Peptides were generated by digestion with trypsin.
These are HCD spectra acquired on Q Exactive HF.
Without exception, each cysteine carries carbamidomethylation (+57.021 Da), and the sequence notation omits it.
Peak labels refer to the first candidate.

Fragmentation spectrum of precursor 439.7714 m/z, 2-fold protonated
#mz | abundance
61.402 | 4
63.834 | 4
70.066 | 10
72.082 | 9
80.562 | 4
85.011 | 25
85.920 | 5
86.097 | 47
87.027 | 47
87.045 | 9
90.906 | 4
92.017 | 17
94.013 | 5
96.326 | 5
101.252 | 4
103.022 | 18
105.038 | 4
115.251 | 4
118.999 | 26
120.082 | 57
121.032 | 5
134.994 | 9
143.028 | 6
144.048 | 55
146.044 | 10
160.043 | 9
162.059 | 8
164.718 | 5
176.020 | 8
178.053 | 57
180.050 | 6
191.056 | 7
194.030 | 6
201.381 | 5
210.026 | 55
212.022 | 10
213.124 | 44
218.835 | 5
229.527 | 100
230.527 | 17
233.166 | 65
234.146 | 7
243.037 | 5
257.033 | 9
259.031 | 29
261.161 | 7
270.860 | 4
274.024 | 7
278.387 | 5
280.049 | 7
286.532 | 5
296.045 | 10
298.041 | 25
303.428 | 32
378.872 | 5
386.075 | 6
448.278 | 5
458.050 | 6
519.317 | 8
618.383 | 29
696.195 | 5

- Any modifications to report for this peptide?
  Nope.

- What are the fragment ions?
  {"234.15": "y(2) +SK", "448.28": "y(4) +TL", "519.32": "y(5) +A", "618.38": "y(6) +V", "261.16": "b(2) +FI", "233.17": "a(2)", "72.08": "imm V", "86.10": "imm L/I", "120.08": "imm F"}

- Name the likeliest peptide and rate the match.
  FIVATLSK
Match confidence: 95%

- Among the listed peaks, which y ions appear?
  y2, y4, y5 and y6.

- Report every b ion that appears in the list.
  b2.

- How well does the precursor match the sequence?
  By calculation the m/z is 439.7709, which means an error of +1.1 ppm.